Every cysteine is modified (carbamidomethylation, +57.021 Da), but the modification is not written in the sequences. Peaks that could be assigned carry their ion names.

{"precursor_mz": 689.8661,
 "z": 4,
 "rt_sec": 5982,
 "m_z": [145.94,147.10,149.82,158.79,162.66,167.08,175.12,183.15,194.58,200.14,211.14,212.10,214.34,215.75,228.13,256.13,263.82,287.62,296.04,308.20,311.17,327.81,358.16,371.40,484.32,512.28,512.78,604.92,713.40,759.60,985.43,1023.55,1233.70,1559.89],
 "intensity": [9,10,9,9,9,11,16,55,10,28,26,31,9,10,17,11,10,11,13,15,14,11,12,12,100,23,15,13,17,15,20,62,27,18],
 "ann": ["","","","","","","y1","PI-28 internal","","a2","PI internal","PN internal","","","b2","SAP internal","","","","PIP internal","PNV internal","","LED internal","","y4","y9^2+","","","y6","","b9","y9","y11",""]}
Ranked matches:
#1 NLLEDLGDDVASAPIPIPNVNDPVLR	90%
Theoretical neutral mass: 2755.4392 Da; Mass error: -1.4 ppm; Bonds covered: 7 of 25; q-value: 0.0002; Protein match: E3 ubiquitin ligase complex SCF subunit (MMYC01_207076, A0A175VVS4); Residues: 35-60; Measured neutral mass: 2755.435 Da

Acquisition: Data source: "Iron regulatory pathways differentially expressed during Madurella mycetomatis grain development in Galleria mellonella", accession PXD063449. The material is from Madurella mycetomatis. The sample: strain: MM55; material: mycelia; treatment: iron limitation; time: 7 days; medium: iron-deplete yeast nitrogen base with glucose and glutamine, pH 6.5; extract: SDS lysate, FASP tryptic digest. Proteolysis: trypsin. Precursors were fragmented using HCD; instrument: Q Exactive.